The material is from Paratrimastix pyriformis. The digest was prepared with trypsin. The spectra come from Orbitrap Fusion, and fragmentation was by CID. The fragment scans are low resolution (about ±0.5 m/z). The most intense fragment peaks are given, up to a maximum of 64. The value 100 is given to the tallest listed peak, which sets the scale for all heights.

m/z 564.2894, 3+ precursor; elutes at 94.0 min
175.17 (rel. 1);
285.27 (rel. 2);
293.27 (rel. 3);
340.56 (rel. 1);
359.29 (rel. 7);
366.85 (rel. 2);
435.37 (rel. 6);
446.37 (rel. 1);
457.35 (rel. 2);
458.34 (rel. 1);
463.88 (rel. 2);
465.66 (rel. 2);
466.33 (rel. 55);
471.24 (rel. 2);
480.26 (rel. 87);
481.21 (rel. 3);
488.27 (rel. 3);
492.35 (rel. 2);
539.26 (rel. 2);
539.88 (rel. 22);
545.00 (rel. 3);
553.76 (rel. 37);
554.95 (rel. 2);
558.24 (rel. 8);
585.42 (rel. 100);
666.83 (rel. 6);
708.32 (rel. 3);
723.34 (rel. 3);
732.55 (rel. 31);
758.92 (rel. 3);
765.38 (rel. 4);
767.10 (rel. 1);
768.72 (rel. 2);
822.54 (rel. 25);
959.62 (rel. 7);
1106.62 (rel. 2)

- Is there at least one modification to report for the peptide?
  Yes. Modification(s): a TMT 6/10/11-plex tag on the N-terminus.

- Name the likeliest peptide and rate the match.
  (tmt)-EWYGGHFPELAR [99%]

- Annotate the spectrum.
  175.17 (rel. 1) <?>;
285.27 (rel. 2) <?>;
293.27 (rel. 3) <y(5)++>;
340.56 (rel. 1) <?>;
359.29 (rel. 7) <?>;
366.85 (rel. 2) <y(6)++>;
435.37 (rel. 6) <y(7)++>;
446.37 (rel. 1) <?>;
457.35 (rel. 2) <?>;
458.34 (rel. 1) <?>;
463.88 (rel. 2) <?>;
465.66 (rel. 2) <?>;
466.33 (rel. 55) <?>;
471.24 (rel. 2) <?>;
480.26 (rel. 87) <b(6)++>;
481.21 (rel. 3) <?>;
488.27 (rel. 3) <y(4)>;
492.35 (rel. 2) <y(9)++>;
539.26 (rel. 2) <?>;
539.88 (rel. 22) <?>;
545.00 (rel. 3) <b(7)-H2O++>;
553.76 (rel. 37) <b(7)++>;
554.95 (rel. 2) <?>;
558.24 (rel. 8) <?>;
585.42 (rel. 100) <y(5)>;
666.83 (rel. 6) <?>;
708.32 (rel. 3) <b(3)>;
723.34 (rel. 3) <b(10)++>;
732.55 (rel. 31) <y(6)>;
758.92 (rel. 3) <b(11)++>;
765.38 (rel. 4) <b(4)>;
767.10 (rel. 1) <?>;
768.72 (rel. 2) <?>;
822.54 (rel. 25) <b(5)>;
959.62 (rel. 7) <b(6)>;
1106.62 (rel. 2) <b(7)>

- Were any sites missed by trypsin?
  No.